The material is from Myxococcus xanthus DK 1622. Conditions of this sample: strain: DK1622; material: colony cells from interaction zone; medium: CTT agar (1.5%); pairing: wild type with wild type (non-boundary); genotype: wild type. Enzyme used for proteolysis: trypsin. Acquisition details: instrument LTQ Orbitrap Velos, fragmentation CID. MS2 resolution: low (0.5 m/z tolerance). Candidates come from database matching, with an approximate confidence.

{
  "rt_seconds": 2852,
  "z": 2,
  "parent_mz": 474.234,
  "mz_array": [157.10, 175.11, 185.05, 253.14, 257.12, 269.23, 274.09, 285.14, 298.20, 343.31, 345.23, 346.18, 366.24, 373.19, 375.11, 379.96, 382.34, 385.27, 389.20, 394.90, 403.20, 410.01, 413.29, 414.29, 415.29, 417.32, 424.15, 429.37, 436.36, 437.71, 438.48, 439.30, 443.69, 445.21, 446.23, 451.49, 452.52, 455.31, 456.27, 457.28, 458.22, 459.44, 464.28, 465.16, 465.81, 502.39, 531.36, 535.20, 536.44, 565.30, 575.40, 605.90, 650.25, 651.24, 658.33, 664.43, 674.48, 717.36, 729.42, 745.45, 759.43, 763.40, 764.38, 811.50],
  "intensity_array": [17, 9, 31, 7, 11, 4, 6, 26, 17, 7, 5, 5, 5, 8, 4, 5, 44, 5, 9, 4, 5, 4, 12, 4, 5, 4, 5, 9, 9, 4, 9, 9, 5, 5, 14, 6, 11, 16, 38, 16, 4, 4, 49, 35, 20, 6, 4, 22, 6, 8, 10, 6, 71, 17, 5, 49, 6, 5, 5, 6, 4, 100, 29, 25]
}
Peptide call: ALLDAC[Carbamidomethyl]ER
Probability correct: 0.99
Alternative assignments: none
Molecular formula: C38H66N12O14S; Calculated mass: 946.4542 Da; Matched intensity: 48%; Cleavages seen: 5 of 7; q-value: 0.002; Measured neutral mass: 946.453 Da; Order not shown by the fragments: A1-L2, C6-E7
Assigned peaks:
175.11  y1
464.28  y3
535.20  y4
650.25  y5
763.40  y6
382.34  y6^2
185.05  b2
298.20  b3
413.29  b4
446.23  y3-H2O
385.27  a4
157.10  a2 or y1-H2O
414.29  b4 iso1
651.24  y5 iso1
764.38  y6 iso1